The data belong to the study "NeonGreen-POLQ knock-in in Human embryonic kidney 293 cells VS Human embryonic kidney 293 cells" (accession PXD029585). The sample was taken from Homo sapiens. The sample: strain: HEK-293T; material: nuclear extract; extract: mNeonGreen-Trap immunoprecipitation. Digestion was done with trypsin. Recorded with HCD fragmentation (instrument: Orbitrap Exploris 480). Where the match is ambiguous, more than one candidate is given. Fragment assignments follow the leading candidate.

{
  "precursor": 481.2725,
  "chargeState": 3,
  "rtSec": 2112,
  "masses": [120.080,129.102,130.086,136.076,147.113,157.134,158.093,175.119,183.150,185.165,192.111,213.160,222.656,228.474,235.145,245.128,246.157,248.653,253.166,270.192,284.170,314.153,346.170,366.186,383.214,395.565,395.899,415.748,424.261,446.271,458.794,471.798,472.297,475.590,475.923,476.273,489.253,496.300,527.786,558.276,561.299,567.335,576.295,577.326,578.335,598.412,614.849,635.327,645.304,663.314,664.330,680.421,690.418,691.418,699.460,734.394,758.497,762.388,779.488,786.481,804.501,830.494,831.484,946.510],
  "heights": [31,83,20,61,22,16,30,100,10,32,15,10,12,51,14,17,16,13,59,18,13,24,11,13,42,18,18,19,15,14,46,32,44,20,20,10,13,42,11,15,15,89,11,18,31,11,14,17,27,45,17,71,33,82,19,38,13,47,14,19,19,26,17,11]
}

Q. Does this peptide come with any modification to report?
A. No modifications to list.

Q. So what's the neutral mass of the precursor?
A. M = (m/z − 1.00728) × 3 = 1440.796 Da.

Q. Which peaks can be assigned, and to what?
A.
175.119 → y1 +R
246.157 → y2 +A
383.214 → y3 +H
192.111 → y3++
496.300 → y4 +I
248.653 → y4++
567.335 → y5 +A
284.170 → y5++
680.421 → y6 +L
779.488 → y7 +V
489.253 → b4
245.128 → b4++
576.295 → b5 +S
663.314 → b6 +S
762.388 → b7 +V
946.510 → b9 +LA
158.093 → y1-NH3
366.186 → y3-NH3
561.299 → y11-NH3++
558.276 → b5-H2O
645.304 → b6-H2O
635.327 → a6
734.394 → a7
475.590 → parent-NH3+++
185.165 → int. VL-CO
213.160 → int. VL
120.080 → F immonium
475.923 → parent-NH3+++ iso1

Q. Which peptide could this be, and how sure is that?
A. RFGQSSVLAIHAR
Est. probability: 0.99

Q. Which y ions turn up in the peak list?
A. y1, y2, y3, y4, y5, y6 and y7.

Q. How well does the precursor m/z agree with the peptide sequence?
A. Calculation gives m/z 481.2723, hence an error of +0.5 ppm.

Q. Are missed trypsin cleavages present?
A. missed=1; after R1.